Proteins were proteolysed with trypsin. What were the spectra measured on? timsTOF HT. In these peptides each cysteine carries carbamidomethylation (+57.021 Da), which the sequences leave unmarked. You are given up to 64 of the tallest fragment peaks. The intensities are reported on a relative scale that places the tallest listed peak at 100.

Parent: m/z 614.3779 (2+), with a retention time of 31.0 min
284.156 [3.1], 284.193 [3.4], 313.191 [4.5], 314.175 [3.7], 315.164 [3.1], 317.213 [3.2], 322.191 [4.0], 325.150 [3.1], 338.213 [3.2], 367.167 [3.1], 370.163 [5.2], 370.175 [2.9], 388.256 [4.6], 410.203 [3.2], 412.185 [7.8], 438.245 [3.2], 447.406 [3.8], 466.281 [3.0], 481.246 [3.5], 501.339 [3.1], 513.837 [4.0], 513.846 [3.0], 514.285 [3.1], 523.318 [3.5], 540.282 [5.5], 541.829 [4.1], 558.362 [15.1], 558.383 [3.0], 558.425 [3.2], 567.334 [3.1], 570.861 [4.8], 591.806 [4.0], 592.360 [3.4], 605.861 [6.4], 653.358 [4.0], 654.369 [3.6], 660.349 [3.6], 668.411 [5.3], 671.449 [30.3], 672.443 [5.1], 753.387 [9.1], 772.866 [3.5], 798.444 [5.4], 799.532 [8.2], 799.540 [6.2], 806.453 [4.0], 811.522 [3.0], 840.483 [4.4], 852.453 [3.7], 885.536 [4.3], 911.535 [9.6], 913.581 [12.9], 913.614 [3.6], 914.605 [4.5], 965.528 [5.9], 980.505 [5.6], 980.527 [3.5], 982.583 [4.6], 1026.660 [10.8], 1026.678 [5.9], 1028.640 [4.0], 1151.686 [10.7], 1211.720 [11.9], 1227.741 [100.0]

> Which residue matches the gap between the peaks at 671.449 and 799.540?
Delta = 128.091; match: lysine (K) (residue mass 128.095).

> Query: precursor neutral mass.
The expression (m/z − 1.00728) × 2 evaluates to 1226.741 Da.

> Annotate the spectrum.
- b3, 315.164
- y3, 317.213
- y4, 388.256
- b4-NH3, 412.185
- y5, 501.339
- y10++, 513.837
- b5-NH3, 540.282
- y6, 558.362
- y11++, 570.861
- p-NH3++, 605.861
- b6-NH3, 653.358
- y7, 671.449
- y8, 799.540
- b8, 840.483
- b9, 911.535
- y9, 913.581
- b10-NH3, 965.528
- b10, 982.583
- y10, 1026.660
- p, 1227.741

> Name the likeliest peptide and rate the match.
SNLNKIGLAAVK
Estimated probability: 99%
Lower-ranked matches: none found

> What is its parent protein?
Tetratricopeptide repeat protein (D1631_17585, A0A3M7TKP4), residues 94 to 105 (other genes whose proteins hold it: 1).

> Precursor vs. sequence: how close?
Expected m/z 614.3746; deviation +5.4 ppm.

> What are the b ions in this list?
b3, b8, b9 and b10.

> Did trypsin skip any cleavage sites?
1 skipped, after K5.